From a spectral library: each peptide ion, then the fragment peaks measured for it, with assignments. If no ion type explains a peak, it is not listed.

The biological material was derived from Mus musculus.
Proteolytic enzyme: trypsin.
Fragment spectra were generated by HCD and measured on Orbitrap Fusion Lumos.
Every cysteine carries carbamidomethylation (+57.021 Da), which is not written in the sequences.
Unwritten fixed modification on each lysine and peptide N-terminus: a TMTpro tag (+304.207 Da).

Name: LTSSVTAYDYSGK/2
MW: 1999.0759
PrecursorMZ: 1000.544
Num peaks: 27
305.215 56 cleaved tag
390.304 41 a1
418.298 100 b1
451.321 36 y1
508.341 35 y2
519.346 32 b2
578.383 12 a3
595.374 44 y3
606.378 26 b3
665.414 11 a4
675.399 28 b4-H2O
693.410 48 b4
758.437 59 y4
764.484 17 a5
774.462 12 b5-H2O
792.473 38 b5
873.465 32 y5
875.518 17 b6-H2O
893.524 43 b6
946.550 20 b7-H2O
964.565 23 b7
1036.525 20 y6
1107.564 20 y7
1127.632 23 b8
1208.606 34 y8
1242.658 42 b9
1582.793 16 y12
Estimated confidence: near certain, 99%